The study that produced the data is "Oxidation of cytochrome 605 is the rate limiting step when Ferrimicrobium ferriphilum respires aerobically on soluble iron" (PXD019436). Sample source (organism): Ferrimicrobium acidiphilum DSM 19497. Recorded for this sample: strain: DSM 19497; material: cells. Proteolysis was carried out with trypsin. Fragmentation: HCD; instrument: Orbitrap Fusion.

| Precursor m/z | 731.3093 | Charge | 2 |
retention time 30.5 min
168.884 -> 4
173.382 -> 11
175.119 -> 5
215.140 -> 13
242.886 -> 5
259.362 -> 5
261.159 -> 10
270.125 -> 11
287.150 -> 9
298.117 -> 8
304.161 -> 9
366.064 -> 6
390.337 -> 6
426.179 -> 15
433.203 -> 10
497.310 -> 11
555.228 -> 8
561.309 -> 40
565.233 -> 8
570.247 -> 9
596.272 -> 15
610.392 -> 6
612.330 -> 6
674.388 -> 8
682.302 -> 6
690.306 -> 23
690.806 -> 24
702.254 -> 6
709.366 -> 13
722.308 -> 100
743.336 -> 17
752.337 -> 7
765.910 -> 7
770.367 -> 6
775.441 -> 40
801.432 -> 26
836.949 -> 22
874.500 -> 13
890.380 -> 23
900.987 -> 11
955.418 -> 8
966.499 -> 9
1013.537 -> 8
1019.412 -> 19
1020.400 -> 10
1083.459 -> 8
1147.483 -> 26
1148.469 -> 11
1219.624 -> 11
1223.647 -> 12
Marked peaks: y1 = 175.119, y2 = 304.161, y3 = 433.203, y4 = 596.272, y5 = 743.336, y6 = 890.380, y7 = 1019.412, y8 = 1147.483, y7-CH4SO = 955.418, y8-H2O^2 = 565.233, b2-NH3 = 298.117, b3-NH3 = 426.179, b4-NH3 = 555.228, b5-NH3 = 702.254, a2 = 287.150, prec-H2O^2 = 722.308
Match: QWQEM[Oxidation]FYEER
Confidence: 99%
Other possibilities: -
Calculated mass: 1460.6031 Da
Precursor mass error: +0.7 ppm
Explained intensity: 41%
Backbone bonds with an ion: 8 of 9
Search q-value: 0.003
Taxon: Ferrimicrobium acidiphilum